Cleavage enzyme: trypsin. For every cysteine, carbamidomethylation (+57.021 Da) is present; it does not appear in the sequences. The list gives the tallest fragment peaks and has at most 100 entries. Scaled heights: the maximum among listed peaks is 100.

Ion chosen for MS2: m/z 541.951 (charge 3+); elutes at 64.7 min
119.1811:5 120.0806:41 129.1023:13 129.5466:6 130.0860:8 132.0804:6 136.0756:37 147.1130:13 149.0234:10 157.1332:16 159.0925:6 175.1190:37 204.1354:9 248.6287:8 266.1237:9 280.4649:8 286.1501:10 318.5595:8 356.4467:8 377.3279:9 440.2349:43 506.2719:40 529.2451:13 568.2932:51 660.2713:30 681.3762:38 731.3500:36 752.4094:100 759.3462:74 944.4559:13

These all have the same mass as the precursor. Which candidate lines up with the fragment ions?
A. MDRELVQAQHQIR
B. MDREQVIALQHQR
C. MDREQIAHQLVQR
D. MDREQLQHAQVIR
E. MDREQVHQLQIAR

Choice B (MDREQVIALQHQR).

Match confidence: 99%
What each peak is:
175.1190 y1 +R
440.2349 y3 +HQ
568.2932 y4 +Q
681.3762 y5 +L
752.4094 y6 +A
660.2713 b5
759.3462 b6 +V
286.1501 y2-NH3
731.3500 a6
266.1237 QH internal